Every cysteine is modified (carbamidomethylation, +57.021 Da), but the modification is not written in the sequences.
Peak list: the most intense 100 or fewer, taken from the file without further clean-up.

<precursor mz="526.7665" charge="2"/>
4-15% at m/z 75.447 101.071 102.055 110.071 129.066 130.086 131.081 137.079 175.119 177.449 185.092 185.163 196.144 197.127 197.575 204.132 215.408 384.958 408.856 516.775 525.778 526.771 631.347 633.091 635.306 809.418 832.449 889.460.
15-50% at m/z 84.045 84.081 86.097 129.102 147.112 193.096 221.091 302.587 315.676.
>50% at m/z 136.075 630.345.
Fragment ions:
147.11	y_1
204.13	y_2
630.35	y_6
315.68	y_6²⁺
889.46	y_9
221.09	b_2
129.10	y_1-H2O
130.09	y_1-NH3
193.10	a_2
84.05	imm. E-H2O
84.08	imm. K-NH3
86.10	imm. L/I
102.06	imm. E
136.08	imm. Y
137.08	imm. Y isotope
631.35	y_6 isotope
Candidate: YGTTPESLGK
Assignment confidence: very strong
PTMs: none
Bond coverage: 5 of 9
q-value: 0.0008
Stretches of unproven order: P5-L8

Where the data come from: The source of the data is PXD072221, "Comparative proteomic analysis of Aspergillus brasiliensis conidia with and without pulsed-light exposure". Species of origin: Aspergillus brasiliensis CBS 101740. Experimental condition: strain: CBS 101740; material: conidia; treatment: untreated control; dose: 0 J/cm2. Proteolysis was carried out with trypsin. Instrument used: Q Exactive HF.